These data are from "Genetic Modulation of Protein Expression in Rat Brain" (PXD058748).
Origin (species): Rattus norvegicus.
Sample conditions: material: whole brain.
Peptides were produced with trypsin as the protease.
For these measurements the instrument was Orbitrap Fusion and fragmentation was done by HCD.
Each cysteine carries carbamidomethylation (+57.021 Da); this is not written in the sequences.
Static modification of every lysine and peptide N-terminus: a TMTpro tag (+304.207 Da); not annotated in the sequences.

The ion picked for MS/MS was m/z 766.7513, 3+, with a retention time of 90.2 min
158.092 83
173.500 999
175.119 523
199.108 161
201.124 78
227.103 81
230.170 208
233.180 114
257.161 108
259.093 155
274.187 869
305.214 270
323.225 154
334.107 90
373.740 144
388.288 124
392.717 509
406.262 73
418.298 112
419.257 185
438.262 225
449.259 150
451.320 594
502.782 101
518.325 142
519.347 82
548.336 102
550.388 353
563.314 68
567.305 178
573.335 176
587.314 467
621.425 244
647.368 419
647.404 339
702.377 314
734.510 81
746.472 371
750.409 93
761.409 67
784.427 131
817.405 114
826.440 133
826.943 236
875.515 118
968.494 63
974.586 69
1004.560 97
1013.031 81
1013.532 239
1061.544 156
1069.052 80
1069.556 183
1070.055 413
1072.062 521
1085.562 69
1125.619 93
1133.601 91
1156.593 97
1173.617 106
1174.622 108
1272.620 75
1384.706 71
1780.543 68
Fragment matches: y2 274.187 | y1 175.119 | b4++ 392.717 | y10++ 587.314 | b3 647.368 | y6 702.377 | tag ion 305.214 | y14++ 13C 826.943 | b1 419.257 | y9-NH3 1069.556 | y5 573.335 | b5++ 449.259 | b2 518.325 | y14++ 826.440 | b4 784.427 | y7 817.405 | y10 13C 1174.622 | y2-NH3 257.161 | y10 1173.617 | y10-NH3 1156.593 | b7 1125.619 | y1-NH3 158.092 | b15++ 1013.031 | y12-NH3 1384.706 | b7++ 563.314
Interpretation: NVEHIIDSLRDEGIEVR (high, 99%)
Chemical formula: C92[13C]7H165N27[15N]2O33
Calculated mass: 2297.2300 Da
Precursor mass error: +0.9 ppm
Backbone bonds with an ion: 11 of 16
Source protein: NAD kinase 2, mitochondrial (Nadk2, Q1HCL7)
Organism: Rattus norvegicus
Neutral mass: 2297.232 Da
Residues whose order the peaks leave open: I6-D7, S8-R10, G13-E15